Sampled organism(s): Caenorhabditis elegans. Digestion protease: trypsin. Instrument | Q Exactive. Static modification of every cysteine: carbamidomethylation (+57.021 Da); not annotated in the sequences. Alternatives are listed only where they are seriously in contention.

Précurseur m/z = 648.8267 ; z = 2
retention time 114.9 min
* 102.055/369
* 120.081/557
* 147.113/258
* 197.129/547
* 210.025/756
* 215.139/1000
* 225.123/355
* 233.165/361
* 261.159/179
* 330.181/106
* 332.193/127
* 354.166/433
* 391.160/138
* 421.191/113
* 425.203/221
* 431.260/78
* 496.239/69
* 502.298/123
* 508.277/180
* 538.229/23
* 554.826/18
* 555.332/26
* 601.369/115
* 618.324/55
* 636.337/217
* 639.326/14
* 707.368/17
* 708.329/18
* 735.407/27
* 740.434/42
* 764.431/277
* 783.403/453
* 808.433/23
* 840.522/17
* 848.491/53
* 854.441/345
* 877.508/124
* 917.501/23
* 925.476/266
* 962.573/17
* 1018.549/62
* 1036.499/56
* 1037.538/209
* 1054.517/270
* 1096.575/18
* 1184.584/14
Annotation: 215.139 -> a2, 120.081 -> imm F, 783.403 -> y6, 354.166 -> b3-H2O, 102.055 -> a1, 225.123 -> b2-H2O, 854.441 -> y7, 1054.517 -> y9, 925.476 -> y8, 147.113 -> y1, 425.203 -> b4-H2O, 636.337 -> y5, 508.277 -> y4, 391.160 -> internal-FQD, 496.239 -> b5-H2O, 618.324 -> y5-H2O, 538.229 -> internal-FQDF
Peptide call: EIEAAFQDFVK
Confidence: 99%
Not ruled out: none in contention
Calculated monoisotopic mass: 1295.6398 Da; Precursor error: -0.7 ppm; Intensity explained: 59%; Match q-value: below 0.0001; Protein match: Nematode polyprotein allergen related, post-translationnally cleaved, the diverse 14.5 kDa cleavage products bind lipids and retinol (164.6 kD) (Npa-1) (npa-1, G5EF32); Measured neutral mass: 1295.639 Da; Order not shown by the fragments: E1-I2, D8-V10